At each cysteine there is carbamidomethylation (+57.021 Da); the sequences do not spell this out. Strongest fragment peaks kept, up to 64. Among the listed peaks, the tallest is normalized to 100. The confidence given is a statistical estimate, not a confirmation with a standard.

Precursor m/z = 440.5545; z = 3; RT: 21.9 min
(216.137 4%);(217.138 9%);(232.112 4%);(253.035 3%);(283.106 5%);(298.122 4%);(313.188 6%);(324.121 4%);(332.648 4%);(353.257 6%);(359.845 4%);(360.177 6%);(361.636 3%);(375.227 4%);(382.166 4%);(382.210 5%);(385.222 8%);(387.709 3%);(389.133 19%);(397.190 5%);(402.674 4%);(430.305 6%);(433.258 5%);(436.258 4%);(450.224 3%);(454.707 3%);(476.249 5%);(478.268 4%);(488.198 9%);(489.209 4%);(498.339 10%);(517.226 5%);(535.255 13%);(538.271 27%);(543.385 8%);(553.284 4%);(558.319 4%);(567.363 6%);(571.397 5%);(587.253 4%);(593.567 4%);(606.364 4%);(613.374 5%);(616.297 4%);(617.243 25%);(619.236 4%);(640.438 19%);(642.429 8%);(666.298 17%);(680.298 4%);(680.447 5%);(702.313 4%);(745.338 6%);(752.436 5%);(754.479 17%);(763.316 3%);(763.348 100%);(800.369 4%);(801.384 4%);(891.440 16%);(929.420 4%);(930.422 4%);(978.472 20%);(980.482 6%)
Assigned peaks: y3 = 375.227, y4 = 535.255, y5 = 666.298, y6 = 763.348, y7 = 891.440, y8 = 978.472, y9++ = 538.271, y6-H2O = 745.338, a2 = 217.138, int. PSK = 313.188, int. PMC = 389.133, int. PMCV = 488.198, int. KPMC = 517.226, int. PMCVE = 617.243
Best match: MIPSKPMCVEK (prob. 0.99)
Theoretical neutral mass: 1318.6447 Da
Precursor mass error: -2.3 ppm
Matched intensity: 52%
Bond coverage: 7 of 10
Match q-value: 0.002
Measured neutral mass: 1318.642 Da
Stretches of unproven order: M1-I2, V9-K11

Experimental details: The material is from Adineta vaga. Sample conditions: material: whole animal soluble protein extract. Proteins were cut into peptides with trypsin. The spectra were recorded on timsTOF Pro.